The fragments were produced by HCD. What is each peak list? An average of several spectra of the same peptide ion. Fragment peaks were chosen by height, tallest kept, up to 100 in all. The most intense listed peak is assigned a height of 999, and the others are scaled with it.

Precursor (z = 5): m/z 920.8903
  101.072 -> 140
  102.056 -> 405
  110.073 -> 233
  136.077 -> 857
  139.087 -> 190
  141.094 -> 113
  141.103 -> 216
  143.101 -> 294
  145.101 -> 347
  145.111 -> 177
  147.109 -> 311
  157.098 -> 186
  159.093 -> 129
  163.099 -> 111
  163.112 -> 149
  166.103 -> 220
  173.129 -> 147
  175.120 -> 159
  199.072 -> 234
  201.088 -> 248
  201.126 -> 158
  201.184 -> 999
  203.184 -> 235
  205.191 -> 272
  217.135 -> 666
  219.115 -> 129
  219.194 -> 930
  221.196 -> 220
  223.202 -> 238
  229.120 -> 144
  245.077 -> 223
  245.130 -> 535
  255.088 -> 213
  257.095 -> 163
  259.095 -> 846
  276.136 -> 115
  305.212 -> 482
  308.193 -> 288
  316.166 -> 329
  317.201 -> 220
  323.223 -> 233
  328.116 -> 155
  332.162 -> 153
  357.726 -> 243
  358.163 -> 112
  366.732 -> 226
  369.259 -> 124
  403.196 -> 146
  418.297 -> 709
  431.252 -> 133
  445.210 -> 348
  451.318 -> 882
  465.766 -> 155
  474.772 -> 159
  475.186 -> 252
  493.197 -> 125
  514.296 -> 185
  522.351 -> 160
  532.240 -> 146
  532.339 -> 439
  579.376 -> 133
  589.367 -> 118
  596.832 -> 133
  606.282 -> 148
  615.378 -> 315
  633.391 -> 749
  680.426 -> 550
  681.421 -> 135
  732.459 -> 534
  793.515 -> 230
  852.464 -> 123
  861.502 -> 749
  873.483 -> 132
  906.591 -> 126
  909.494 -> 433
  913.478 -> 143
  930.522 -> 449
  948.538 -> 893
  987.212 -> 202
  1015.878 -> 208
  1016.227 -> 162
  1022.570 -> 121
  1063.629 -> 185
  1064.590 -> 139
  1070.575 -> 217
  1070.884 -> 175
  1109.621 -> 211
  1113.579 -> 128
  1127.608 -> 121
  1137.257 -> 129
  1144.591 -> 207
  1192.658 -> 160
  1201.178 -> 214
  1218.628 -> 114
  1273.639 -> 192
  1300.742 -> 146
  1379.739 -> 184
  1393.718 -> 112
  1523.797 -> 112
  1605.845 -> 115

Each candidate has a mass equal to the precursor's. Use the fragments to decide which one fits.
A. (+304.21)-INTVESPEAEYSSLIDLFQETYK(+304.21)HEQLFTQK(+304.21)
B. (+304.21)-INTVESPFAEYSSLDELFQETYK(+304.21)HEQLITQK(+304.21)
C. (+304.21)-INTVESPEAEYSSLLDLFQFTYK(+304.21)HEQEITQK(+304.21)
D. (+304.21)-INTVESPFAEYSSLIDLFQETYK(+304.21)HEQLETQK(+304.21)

B

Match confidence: near certain
Peak labels:
| m/z | ion |
|---|---|
| 948.538 | b6 |
| 451.318 | y1 |
| 136.077 | imm Y |
| 633.391 | b3 |
| 861.502 | b5 |
| 418.297 | b1 |
| 680.426 | y3 |
| 732.459 | b4 |
| 305.212 | tag ion |
| 930.522 | b6-H2O |
| 532.339 | b2 |
| 102.056 | imm E |
| 445.210 | int. PFAE |
| 316.166 | int. PFA |
| 615.378 | b3-H2O |
| 110.073 | imm H |
| 793.515 | y4 |
| 1201.178 | y14++ |
| 1015.878 | y20+++ |
| 1063.629 | y12++ |
| 1379.739 | y17++ |
| 1016.227 | y20+++ isotope |
| 1192.658 | b8 |
| 332.162 | int. SPF |
| 1300.742 | y8 |
| 403.196 | int. SPFA |
| 101.072 | imm Q |
| 681.421 | y3 isotope |
| 579.376 | y2 |
| 906.591 | y5 |
| 358.163 | int. LDE |